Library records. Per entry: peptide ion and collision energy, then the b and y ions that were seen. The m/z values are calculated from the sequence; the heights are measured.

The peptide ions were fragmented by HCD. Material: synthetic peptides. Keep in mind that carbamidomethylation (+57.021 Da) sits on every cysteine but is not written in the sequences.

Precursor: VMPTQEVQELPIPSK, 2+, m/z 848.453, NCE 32
147.113 11 y1
231.116 45 b2
234.145 9 y2
328.169 57 b3
331.198 100 y3
429.217 40 b4
444.282 3 y4
505.798 3 y9++
541.334 31 y5
557.275 9 b5
570.319 3 y10++
634.348 2 y11++
654.419 10 y6
686.318 3 b6
733.398 26 y13++
783.461 7 y7
785.386 1 b7
798.919 2 y14++
911.520 12 y8
1010.588 100 y9
1042.487 1 b9
1139.631 59 y10
1267.689 29 y11
1368.737 17 y12
1465.790 12 y13

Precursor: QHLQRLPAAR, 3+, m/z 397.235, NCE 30
175.119 27 y1
207.627 6 y4++
246.156 1 y2
266.125 1 b2
317.193 7 y3
342.219 12 y6++
379.209 1 b3
388.730 4 b6++
406.248 40 y7++
414.246 47 y4
462.791 100 y8++
508.293 1 b9++
527.330 10 y5
531.320 15 y9++

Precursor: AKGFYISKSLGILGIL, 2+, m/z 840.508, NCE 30
132.102 23 y1
200.139 76 b2
245.186 55 y2
257.161 16 b3
404.229 25 b4
415.292 19 y4
567.293 32 b5
576.824 24 b11++
633.366 31 b12++
680.377 76 b6
689.908 32 b13++
718.419 100 b14++
767.409 22 b7
774.961 32 b15++
895.504 20 b8
1000.640 33 y10
1095.620 13 b10
1113.724 13 y11
1152.641 34 b11
1265.725 49 b12
1276.787 12 y12
1378.809 12 b13
1435.831 30 b14
1480.877 13 y14

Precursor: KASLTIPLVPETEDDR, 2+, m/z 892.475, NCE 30
175.119 7 y1
200.139 3 b2
287.171 3 b3
290.146 10 y2
400.255 6 b4
405.173 1 y3
501.303 9 b5
585.786 1 y10++
614.387 36 b6
635.263 3 y5
824.524 2 b8
861.358 24 y7
923.592 8 b9
960.427 4 y8
1073.511 3 y9
1170.564 100 y10
1283.648 9 y11
1384.695 5 y12

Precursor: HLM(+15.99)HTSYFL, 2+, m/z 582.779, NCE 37
132.102 46 y1
251.150 54 b2
268.126 46 b4++
279.170 95 y2
318.650 100 b5++
362.166 87 b6++
398.186 33 b3
443.697 15 b7++
535.245 51 b4
636.292 23 b5
723.324 41 b6
886.388 21 b7

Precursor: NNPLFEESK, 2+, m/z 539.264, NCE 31
147.113 6 y1
229.093 28 b2
234.145 15 y2
326.146 5 b3
363.187 7 y3
425.221 37 y7++
482.243 2 y8++
492.230 14 y4
639.298 44 y5
752.383 19 y6
849.435 100 y7

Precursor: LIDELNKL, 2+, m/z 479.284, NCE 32
132.102 29 y1
227.175 36 b2
260.197 37 y2
342.202 10 b3
374.240 33 y3
471.245 9 b4
487.324 14 y4
616.366 14 y5
731.393 100 y6
826.467 6 b7
844.477 37 y7

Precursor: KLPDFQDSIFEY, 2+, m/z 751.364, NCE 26
182.081 49 y1
242.186 19 b2
311.124 31 y2
454.266 6 b4
458.192 35 y3
466.230 9 b8++
522.772 9 b9++
571.276 2 y4
596.306 20 b10++
601.334 7 b5
660.827 27 b11++
729.393 7 b6
844.420 8 b7
901.394 2 y7
931.452 19 b8
1044.536 100 b9
1191.604 69 b10
1260.542 12 y10
1320.647 29 b11

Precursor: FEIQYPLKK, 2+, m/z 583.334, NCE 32
147.113 8 y1
275.208 17 y2
277.118 100 b2
390.202 10 b3
445.279 8 y7++
485.345 68 y4
648.408 44 y5
776.466 26 y6
889.551 75 y7
1018.593 22 y8

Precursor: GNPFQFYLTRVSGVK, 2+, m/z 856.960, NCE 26
147.113 8 y1
172.072 3 b2
246.181 2 y2
269.124 5 b3
303.203 7 y3
390.235 9 y4
416.193 4 b4
489.303 4 y5
544.251 5 b5
645.404 5 y6
649.367 5 y11++
691.320 6 b6
734.373 3 b13++
746.452 7 y7
771.427 100 y13++
783.907 3 b14++
828.449 3 y14++
854.383 1 b7
859.536 11 y8
1022.599 18 y9
1169.668 21 y10
1224.616 3 b10
1297.726 10 y11
1323.684 4 b11
1410.716 3 b12
1444.795 3 y12
1467.738 1 b13
1566.806 4 b14

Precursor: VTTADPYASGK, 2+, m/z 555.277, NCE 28
201.123 38 b2
204.134 3 y2
291.166 7 y3
302.171 2 b3
311.663 3 y6++
362.203 5 y4
369.177 2 y7++
373.208 2 b4
455.219 9 y9++
488.235 17 b5
505.743 9 y10++
525.267 2 y5
622.320 65 y6
737.346 39 y7
808.384 33 y8
909.431 100 y9
1010.479 23 y10